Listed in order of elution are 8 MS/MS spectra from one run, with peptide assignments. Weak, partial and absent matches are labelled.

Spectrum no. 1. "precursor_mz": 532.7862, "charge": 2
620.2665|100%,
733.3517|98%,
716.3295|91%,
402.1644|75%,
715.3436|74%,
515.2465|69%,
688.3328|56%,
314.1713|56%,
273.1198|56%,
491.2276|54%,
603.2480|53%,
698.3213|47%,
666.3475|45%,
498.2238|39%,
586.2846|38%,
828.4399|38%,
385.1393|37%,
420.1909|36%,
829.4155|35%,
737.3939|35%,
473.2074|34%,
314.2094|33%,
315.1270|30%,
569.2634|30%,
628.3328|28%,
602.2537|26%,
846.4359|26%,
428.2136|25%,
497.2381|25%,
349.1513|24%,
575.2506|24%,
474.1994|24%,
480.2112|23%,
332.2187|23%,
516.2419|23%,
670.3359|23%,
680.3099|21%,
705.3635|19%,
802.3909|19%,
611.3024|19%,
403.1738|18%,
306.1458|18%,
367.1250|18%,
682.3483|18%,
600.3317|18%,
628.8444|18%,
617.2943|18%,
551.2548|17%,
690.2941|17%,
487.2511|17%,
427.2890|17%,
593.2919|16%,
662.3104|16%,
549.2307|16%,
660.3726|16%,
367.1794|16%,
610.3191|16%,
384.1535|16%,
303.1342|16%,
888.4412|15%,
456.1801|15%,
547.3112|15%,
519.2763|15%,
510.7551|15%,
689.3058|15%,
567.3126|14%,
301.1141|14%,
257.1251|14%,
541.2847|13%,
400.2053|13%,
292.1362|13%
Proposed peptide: AFSNAELLSL (confidence 99%)
Fragment ions: 273.1198 = int(SNA), 306.1458 = b3+, 314.1713 = int(AEL), 314.2094 = y3-H2O+, 332.2187 = y3+, 349.1513 = int(FSN), 402.1644 = int(SNAE), 420.1909 = b4+, 427.2890 = y4-H2O+, 428.2136 = int(NAEL), 474.1994 = b5-NH3+, 491.2276 = b5+, 602.2537 = b6-H2O+, 603.2480 = b6-NH3+, 620.2665 = b6+, 715.3436 = b7-H2O+, 716.3295 = b7-NH3+, 733.3517 = b7+, 829.4155 = b8-NH3+, 846.4359 = b8+

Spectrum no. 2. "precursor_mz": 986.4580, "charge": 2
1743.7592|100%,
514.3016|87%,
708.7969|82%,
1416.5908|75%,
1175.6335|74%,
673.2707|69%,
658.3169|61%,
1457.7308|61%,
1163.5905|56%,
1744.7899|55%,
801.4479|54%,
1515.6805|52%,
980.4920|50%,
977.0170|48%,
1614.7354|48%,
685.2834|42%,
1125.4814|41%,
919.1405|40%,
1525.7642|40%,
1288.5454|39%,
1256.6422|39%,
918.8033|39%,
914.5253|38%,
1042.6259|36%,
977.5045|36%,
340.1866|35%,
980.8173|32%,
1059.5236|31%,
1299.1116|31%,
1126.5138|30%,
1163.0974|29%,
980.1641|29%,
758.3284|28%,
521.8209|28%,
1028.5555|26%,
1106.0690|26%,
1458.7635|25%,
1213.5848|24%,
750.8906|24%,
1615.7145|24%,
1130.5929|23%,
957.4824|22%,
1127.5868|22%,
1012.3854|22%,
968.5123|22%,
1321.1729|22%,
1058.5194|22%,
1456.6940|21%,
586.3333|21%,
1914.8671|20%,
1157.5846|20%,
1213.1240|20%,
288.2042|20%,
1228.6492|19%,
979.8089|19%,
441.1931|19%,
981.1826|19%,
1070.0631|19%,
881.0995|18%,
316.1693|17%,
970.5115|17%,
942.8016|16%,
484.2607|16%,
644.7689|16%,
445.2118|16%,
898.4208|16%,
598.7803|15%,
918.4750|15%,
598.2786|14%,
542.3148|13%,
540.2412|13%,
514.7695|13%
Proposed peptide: MMGHDLPDDLYGAVVEPL (confidence 99%)
Fragment ions: 340.1866 = y3-H2O+, 644.7689 = b11++, 673.2707 = b12++, 685.2834 = b6+, 708.7969 = b13++, 758.3284 = b14++, 1012.3854 = b9+, 1125.4814 = b10+, 1288.5454 = b11+, 1416.5908 = b13+, 1515.6805 = b14+, 1614.7354 = b15+, 1743.7592 = b16+

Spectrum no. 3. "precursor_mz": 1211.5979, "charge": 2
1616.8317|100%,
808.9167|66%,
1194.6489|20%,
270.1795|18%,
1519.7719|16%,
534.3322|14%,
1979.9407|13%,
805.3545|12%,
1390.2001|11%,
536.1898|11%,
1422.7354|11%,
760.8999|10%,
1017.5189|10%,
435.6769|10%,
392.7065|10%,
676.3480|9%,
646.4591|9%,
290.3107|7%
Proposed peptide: AVVMGMTDPPPMPLTVGGFYNAR isolated at M+1 (confidence 60%)
Fragment ions: 270.1795 = b3+, 805.3545 = b8+, 808.9167 = y15++, 1194.6489 = y11+, 1422.7354 = y13+, 1519.7719 = y14+, 1616.8317 = y15+

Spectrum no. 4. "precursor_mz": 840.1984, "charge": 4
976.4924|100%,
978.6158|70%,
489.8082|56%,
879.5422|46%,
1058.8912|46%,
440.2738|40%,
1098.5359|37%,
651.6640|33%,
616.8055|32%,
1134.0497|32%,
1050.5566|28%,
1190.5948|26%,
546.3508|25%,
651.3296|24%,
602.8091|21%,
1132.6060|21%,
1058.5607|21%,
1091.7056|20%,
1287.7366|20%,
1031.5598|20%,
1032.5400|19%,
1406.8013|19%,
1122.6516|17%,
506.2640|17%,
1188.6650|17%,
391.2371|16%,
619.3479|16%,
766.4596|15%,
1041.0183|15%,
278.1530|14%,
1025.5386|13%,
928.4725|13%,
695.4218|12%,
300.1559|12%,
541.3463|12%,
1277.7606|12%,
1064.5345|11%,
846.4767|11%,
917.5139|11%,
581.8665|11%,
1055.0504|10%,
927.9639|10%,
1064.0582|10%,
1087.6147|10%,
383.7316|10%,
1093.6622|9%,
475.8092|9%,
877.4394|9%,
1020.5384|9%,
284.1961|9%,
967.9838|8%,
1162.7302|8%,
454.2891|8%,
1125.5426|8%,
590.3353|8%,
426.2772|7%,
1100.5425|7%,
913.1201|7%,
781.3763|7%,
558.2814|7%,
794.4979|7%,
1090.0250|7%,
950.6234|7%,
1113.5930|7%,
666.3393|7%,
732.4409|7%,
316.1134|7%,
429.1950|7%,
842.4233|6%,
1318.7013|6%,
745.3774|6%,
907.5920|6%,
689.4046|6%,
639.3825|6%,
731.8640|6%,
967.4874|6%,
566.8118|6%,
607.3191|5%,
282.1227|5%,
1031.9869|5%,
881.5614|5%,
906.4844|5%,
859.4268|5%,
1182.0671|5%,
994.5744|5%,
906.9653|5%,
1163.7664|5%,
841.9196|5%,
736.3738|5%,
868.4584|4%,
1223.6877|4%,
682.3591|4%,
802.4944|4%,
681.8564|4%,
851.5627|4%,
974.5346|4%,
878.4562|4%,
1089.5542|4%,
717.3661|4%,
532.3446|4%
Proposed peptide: unidentified

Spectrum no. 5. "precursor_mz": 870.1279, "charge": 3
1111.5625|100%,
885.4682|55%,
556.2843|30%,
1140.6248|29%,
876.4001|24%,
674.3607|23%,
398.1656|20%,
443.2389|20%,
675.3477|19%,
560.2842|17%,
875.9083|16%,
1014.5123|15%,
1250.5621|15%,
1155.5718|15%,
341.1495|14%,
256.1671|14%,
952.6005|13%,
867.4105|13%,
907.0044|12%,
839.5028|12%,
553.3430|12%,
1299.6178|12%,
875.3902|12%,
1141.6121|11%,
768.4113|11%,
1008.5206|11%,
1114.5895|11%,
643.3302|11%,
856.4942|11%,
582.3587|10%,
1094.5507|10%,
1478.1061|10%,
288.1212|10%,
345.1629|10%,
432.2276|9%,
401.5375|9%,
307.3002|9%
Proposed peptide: ALALNVTGVLGPQDFPEPIGDASTPK isolated at M+1 (confidence 90%)
Fragment ions: 256.1671 = b3+, 398.1656 = int(GPQD), 443.2389 = y9++, 556.2843 = y11++, 582.3587 = b6+, 839.5028 = b9+, 885.4682 = y9+, 952.6005 = b10+, 1014.5123 = y10+, 1094.5507 = y11-NH3+, 1111.5625 = y11+

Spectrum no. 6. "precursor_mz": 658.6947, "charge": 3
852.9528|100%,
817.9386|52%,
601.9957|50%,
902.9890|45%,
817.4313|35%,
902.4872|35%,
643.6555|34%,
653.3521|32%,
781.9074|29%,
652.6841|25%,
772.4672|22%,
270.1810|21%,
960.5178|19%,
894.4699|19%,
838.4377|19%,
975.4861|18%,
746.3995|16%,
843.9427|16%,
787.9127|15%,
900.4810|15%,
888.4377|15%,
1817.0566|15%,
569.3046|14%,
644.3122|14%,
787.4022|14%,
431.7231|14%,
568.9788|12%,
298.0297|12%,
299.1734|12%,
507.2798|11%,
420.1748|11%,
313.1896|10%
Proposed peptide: GLVAAAEVLPGSVSLGNLIR with a calcium ion in place of two protons (+37.947 Da); the site is not settled (confidence 40%)
Fragment ions: 270.1810 = b3+, 313.1896 = int(VAAA), 601.9957 = y18+++, 652.6841 = parent-H2O+++, 746.3995 = y14++, 772.4672 = y7+, 781.9074 = y15++, 817.4313 = y16++, 817.9386 = y16++ 13C, 843.9427 = y17-H2O++, 852.9528 = y17++, 902.4872 = y18++, 902.9890 = y18++ 13C

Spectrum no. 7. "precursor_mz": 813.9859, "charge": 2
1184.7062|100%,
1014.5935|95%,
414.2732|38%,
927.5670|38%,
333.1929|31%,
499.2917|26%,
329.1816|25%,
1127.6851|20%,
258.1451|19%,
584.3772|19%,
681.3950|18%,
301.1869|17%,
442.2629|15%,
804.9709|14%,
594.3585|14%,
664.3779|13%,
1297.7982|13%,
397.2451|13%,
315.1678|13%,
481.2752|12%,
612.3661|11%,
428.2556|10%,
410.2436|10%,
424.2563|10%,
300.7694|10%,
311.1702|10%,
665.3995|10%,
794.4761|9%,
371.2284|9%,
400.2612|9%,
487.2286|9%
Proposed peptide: LASGLGLSLPASLIWK isolated at M+1 (confidence 90%)
Fragment ions: 258.1451 = int(SGL), 301.1869 = a4+, 311.1702 = b4-H2O+, 315.1678 = int(SGLG), 329.1816 = b4+, 333.1929 = y2+, 371.2284 = int(LGLS), 414.2732 = a5+, 424.2563 = b5-H2O+, 442.2629 = b5+, 481.2752 = b6-H2O+, 499.2917 = b6+, 584.3772 = a7+, 594.3585 = b7-H2O+, 612.3661 = b7+, 681.3950 = b8-H2O+, 794.4761 = b9-H2O+, 804.9709 = parent-NH3++, 927.5670 = y8+, 1014.5935 = y9+, 1127.6851 = y10+, 1184.7062 = y11+, 1297.7982 = y12+

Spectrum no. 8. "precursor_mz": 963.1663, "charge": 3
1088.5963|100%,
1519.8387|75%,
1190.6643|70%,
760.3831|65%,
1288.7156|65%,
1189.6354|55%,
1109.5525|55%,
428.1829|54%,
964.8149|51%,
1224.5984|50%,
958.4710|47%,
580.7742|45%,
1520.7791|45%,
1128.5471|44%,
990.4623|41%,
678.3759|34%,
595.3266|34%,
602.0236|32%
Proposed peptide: TYYAPNNATLIFTGAVTPAEIFALAEK isolated at M+1 (confidence 25%); TYYAPN[Deamidated]NATLIFTGAVTPAEIFALAEK (confidence 15%); TYYAPNN[Deamidated]ATLIFTGAVTPAEIFALAEK (confidence 15%)
The 1 Da shift has two readings: isotope or deamidation.
Fragment ions (best match): 428.1829 = b3+, 595.3266 = y11++, 678.3759 = y6+, 1088.5963 = y10+, 1189.6354 = y11+, 1288.7156 = y12+

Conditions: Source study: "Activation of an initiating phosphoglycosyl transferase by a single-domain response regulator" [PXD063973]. Species sampled: Myxococcus xanthus DK 1622. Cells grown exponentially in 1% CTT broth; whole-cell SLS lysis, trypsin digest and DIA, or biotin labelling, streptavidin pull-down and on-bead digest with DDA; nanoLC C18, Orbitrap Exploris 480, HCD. The sample: strain: DK1622 background; material: cells. Digestion: trypsin. The measurements used Orbitrap Exploris 480 as the mass spectrometer and HCD for fragmentation.